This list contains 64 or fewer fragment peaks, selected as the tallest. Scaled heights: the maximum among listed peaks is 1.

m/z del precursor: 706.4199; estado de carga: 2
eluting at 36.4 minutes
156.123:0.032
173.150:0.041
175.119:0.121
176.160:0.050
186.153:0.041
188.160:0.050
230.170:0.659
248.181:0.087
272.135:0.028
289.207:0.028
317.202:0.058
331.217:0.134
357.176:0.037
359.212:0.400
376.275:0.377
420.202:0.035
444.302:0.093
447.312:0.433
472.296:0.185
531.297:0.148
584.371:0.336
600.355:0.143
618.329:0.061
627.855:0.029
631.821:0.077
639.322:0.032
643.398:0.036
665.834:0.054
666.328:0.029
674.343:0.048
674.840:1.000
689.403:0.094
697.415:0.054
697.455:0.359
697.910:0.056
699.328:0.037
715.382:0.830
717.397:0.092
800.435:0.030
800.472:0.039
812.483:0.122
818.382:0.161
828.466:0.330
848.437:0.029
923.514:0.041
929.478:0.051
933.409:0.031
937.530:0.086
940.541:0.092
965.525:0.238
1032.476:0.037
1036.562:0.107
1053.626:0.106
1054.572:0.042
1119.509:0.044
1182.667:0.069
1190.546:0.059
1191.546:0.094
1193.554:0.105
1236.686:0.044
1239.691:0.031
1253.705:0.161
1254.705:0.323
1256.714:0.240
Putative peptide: (+229.16)-EIQDLHAK(+229.16)
Certainty: 0.99
Modified residues: a TMT 6/10/11-plex tag on the N-terminus and a TMT 6/10/11-plex tag on K8; Molecular formula: C57[13C]8H108N14[15N]2O18; Calculated mass: 1410.8237 Da; Bonds covered: 7 of 7; Protein's organism: Drosophila melanogaster; Residues the ladder does not order: none
Labelled peaks: 230.170 is whole tag, 331.217 is a1, 357.176 is internal-IQD, 359.212 is b1, 376.275 is y1, 444.302 is a2, 447.312 is y2, 472.296 is b2, 584.371 is y3, 600.355 is b3, 697.415 is precursor-18(2+), 697.455 is y4, 697.910 is precursor-17(2+), 715.382 is b4, 800.472 is a5, 812.483 is y5, 828.466 is b5, 923.514 is y6-17, 937.530 is a6, 940.541 is y6, 965.525 is b6, 1036.562 is b7, 1053.626 is y7
Further peaks fit a co-eluting peptide: (+229.16)-SVDSVM(+15.99)EMNR (2+, m/z 706.84): 175.119 is y1, 420.202 is y3, 531.297 is b3, 618.329 is b4, 717.397 is b5

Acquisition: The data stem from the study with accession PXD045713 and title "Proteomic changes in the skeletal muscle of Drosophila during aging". The sample comes from Drosophila melanogaster. Conditions of this sample: run type: fraction series; strain: w1118; material: thorax (skeletal muscle), male; mixed conditions: age 1 week and 8 weeks; fraction: 12. Digestion was done with trypsin. How were the spectra acquired? On Orbitrap Fusion, using HCD.